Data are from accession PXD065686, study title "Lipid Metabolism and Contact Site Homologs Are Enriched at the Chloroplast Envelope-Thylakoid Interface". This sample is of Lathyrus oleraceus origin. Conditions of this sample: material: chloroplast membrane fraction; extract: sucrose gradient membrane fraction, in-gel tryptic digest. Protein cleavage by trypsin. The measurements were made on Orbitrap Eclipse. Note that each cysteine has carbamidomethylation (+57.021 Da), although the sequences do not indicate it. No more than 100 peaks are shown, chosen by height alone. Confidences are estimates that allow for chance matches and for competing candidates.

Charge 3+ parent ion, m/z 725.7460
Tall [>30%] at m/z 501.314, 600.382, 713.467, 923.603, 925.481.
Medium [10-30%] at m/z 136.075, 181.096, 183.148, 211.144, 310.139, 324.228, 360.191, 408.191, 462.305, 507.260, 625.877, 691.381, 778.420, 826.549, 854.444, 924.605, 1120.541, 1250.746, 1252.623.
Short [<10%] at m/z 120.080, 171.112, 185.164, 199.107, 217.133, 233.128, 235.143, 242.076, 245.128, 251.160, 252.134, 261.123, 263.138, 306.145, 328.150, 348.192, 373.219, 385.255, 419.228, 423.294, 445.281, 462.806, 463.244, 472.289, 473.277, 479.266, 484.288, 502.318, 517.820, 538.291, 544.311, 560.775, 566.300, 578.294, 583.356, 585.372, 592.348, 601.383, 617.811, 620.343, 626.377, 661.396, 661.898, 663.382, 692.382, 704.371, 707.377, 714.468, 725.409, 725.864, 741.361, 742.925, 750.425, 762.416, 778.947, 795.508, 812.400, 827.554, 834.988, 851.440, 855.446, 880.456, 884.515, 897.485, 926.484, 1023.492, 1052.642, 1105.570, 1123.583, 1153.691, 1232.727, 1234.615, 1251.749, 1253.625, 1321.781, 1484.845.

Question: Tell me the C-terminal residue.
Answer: Lysine [K].

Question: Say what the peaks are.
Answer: 501.314 (y4), 251.160 (y4^2), 600.382 (y5 +V), 713.467 (y6 +L), 826.549 (y7 +L), 923.603 (y8 +P), 462.305 (y8^2), 1052.642 (y9 +E), 1153.691 (y10 +T), 1250.746 (y11 +P), 625.877 (y11^2), 1321.781 (y12 +A), 661.396 (y12^2), 1484.845 (y13 +Y), 742.925 (y13^2), 834.988 (y15^2 +IA), 884.515 (y16^2 +V), 245.128 (b2 +FP), 408.191 (b3 +Y), 507.260 (b4 +V), 620.343 (b5 +I), 691.381 (b6 +A), 854.444 (b7 +Y), 925.481 (b8 +A), 1123.583 (b10 +PT), 1252.623 (b11 +E), 484.288 (y4-NH3), 583.356 (y5-NH3), 517.820 (y9-H2O^2), 1232.727 (y11-H2O), 1105.570 (b10-H2O), 1234.615 (b11-H2O), 217.133 (a2), 479.266 (a4), 592.348 (a5), 663.382 (a6), 897.485 (a8), 171.112 (internal PT-CO), 181.096 (internal PT-H2O), 183.148 (internal PL-CO), 199.107 (internal PT), 211.144 (internal PL), 233.128 (internal PY-CO), 235.143 (internal YV-CO), 261.123 (internal PY), 263.138 (internal YV), 306.145 (internal AYA), 310.139 (internal PTE-H2O), 324.228 (internal PLL), 328.150 (internal PTE), 348.192 (internal IAY), 360.191 (internal PYV), 419.228 (internal IAYA), 423.294 (internal PLLV), 473.277 (internal PYVI), 538.291 (internal PTEPL), 544.311 (internal PYVIA), 707.377 (internal PYVIAY), 120.080 (imm(F)), 136.075 (imm(Y)), 462.806 (y8^2 13C), 502.318 (y4 13C), 601.383 (y5 13C), 626.377 (y11^2 13C), 661.898 (y12^2 13C), 692.382 (b6 13C), 714.468 (y6 13C), 827.554 (y7 13C), 855.446 (b7 13C), 924.605 (y8 13C), 926.484 (b8 13C), 1251.749 (y11 13C), 1253.625 (b11 13C)

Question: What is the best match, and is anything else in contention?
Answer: FPYVIAYAPTEPLLVPTRK, 95%

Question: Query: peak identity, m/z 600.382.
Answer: m/z 600.382 represents y5, namely the last 5 residues (VPTRK), charge 1+.

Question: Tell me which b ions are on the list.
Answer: b2, b3, b4, b5, b6, b7, b8, b10 and b11.

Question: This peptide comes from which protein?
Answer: Protein COFACTOR ASSEMBLY OF COMPLEX C SUBUNIT B ccb3 (KIW84_065106, A0A9D4WDD6, Pisum sativum), residues 144 to 162.

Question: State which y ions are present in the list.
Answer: y4, y5, y6, y7, y8, y9, y10, y11, y12, y13, y15 and y16.